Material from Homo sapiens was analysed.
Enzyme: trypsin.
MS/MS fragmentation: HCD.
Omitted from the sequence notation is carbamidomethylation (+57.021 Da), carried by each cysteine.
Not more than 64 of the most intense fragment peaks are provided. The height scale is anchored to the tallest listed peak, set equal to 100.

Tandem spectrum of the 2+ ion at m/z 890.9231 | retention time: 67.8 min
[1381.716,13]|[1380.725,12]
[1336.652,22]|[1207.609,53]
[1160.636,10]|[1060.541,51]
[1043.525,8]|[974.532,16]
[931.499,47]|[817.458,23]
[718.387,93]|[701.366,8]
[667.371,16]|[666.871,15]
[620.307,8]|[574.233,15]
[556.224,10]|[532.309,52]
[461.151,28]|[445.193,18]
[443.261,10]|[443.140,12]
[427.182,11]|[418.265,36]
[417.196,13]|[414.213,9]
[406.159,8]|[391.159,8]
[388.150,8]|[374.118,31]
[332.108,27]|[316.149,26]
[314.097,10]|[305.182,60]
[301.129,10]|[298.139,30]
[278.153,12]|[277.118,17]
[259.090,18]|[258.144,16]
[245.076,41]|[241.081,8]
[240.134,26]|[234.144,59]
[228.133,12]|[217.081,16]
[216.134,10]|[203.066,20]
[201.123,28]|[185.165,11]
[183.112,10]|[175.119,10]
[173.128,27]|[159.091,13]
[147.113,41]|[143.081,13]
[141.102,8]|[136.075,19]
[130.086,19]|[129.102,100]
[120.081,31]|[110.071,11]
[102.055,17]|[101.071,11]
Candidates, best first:
  LSDEEFENVWNLASK: 99%
Precursor error: +0.1 ppm
Explained intensity: 82%
Protein match: EF-hand domain-containing family member B (EFHB, Q8N7U6)
Residues: 788-802
Protein's organism: Homo sapiens
Neutral mass: 1779.832 Da
Peak labels:
147.113 y1
234.144 y2
305.182 y3
418.265 y4
532.309 y5
718.387 y6
817.458 y7
931.499 y8
1060.541 y9
1207.609 y10
1336.652 y11
201.123 b2
316.149 b3
445.193 b4
574.233 b5
129.102 y1-H2O
130.086 y1-NH3
216.134 y2-H2O
701.366 y6-NH3
183.112 b2-H2O
298.139 b3-H2O
427.182 b4-H2O
556.224 b5-H2O
173.128 a2
417.196 a4
203.066 internal-SD
217.081 internal-DE-CO
228.133 internal-NL
241.081 internal-EE-H2O
245.076 internal-DE
259.090 internal-EE
277.118 internal-EF
301.129 internal-WN
314.097 internal-SDE-H2O
332.108 internal-SDE
374.118 internal-DEE
388.150 internal-EEF-H2O
391.159 internal-FEN
406.159 internal-EEF
414.213 internal-WNL
461.151 internal-SDEE
102.055 immonium E
120.081 immonium F
159.091 immonium W